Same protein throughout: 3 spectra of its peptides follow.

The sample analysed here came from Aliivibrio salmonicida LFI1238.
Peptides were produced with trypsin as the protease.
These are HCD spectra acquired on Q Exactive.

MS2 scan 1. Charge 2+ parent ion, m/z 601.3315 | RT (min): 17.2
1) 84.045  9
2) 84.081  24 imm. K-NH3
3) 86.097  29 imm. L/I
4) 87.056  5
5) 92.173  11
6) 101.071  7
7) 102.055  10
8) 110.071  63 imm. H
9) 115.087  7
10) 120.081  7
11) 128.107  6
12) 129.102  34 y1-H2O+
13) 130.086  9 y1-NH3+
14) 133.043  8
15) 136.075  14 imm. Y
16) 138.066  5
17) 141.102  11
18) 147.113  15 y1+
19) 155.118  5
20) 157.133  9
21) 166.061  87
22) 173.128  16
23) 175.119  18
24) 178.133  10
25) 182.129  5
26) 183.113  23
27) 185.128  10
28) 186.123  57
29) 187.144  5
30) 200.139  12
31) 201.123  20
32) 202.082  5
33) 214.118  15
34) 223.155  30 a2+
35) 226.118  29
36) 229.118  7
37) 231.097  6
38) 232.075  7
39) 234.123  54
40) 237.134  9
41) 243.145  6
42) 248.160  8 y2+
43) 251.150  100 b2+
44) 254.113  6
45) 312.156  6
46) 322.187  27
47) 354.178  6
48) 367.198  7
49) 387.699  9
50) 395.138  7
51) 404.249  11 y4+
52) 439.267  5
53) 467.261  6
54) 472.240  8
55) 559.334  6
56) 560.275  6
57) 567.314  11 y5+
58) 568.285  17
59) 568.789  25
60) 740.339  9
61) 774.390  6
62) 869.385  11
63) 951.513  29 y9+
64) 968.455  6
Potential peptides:
1) IHPSSIYGVTK 0.99

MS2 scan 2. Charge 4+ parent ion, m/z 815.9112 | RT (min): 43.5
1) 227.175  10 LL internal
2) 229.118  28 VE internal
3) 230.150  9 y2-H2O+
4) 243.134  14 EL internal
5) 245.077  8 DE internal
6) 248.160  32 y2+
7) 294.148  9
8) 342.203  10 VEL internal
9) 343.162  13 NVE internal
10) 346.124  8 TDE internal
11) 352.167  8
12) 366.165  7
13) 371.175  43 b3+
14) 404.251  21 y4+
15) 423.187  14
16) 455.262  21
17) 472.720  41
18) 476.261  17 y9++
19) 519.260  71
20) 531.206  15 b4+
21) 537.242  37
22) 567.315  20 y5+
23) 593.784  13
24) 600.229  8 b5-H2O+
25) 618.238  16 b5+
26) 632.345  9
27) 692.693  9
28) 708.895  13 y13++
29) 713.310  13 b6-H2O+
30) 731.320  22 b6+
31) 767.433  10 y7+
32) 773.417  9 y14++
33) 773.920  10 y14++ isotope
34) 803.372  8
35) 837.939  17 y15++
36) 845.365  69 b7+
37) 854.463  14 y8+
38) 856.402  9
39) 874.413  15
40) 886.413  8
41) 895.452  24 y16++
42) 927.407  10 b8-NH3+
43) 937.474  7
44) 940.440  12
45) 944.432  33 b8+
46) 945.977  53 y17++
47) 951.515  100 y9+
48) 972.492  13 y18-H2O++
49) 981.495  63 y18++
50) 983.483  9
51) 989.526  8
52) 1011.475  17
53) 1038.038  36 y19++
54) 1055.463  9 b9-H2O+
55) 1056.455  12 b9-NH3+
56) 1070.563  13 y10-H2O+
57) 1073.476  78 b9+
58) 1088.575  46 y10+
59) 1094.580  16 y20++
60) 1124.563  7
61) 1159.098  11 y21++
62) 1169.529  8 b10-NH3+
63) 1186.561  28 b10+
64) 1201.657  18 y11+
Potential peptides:
1) C[+57.0215]PLC[+57.0215]SINVELLATDEESKIHPSSIYGVTK 0.95

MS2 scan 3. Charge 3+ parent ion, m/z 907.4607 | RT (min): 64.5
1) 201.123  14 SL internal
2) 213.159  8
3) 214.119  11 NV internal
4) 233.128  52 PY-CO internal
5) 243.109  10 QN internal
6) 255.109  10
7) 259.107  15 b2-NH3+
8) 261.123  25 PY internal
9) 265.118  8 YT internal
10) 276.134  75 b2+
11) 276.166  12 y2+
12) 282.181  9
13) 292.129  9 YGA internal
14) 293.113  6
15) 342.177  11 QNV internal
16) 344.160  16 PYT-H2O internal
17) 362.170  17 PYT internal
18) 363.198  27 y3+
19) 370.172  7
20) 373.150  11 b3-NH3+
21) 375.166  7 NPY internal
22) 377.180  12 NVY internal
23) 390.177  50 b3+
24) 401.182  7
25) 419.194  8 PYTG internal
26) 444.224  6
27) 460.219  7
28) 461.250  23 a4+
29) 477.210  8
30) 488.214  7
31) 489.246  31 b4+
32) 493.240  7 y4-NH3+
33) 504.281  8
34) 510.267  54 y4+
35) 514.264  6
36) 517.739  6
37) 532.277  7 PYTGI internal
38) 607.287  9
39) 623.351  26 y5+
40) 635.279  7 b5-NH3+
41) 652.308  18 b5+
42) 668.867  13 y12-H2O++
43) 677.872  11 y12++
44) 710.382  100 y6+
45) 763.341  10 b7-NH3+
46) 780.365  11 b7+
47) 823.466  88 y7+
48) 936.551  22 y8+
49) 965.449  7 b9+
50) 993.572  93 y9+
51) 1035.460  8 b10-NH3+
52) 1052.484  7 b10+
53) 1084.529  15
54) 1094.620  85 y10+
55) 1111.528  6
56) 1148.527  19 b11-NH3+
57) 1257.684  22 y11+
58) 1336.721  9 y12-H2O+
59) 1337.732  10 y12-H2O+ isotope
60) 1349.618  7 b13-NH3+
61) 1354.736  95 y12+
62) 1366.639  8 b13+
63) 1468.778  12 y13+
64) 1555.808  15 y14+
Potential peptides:
1) FQNVYGAGQSLSNPYTGILSIFSTR 0.99

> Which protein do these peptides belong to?
NAD dependent epimerase/dehydratase (VSAL_I3029, B6EHD6).

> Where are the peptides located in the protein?
CPLCSINVELLATDEESKIHPSSIYGVTK (165-193), IHPSSIYGVTK (183-193), FQNVYGAGQSLSNPYTGILSIFSTR (216-240).

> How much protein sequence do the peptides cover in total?
Sequence coverage: 54/378 residues, 14%.